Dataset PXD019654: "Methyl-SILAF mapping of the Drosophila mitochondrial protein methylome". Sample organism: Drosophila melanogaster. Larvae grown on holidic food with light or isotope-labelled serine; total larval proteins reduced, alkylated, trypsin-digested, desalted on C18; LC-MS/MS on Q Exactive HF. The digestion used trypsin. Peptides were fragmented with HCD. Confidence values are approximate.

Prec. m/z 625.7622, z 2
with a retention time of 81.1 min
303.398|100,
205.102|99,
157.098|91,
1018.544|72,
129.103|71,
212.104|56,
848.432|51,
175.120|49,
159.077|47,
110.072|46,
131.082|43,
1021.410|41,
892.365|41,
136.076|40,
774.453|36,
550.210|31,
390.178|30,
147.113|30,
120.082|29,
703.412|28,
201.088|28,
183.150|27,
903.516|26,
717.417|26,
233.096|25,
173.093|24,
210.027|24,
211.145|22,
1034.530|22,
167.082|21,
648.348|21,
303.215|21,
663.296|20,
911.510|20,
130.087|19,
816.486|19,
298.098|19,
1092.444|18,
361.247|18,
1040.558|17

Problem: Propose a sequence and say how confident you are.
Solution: ASAEDNLC[Carbamidomethyl]HSF
Posterior probability: 99%

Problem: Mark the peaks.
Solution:
immonium H 110.072
immonium F 120.082
a2 131.082
b2 159.077
b3-H2O 212.104
y3 390.178
y4 550.210
y5 663.296
y7 892.365
y8 1021.410
y9 1092.444

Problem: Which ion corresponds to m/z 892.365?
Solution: m/z 892.365 is y7: the last 7 residues (DNLCHSF), charge 1+.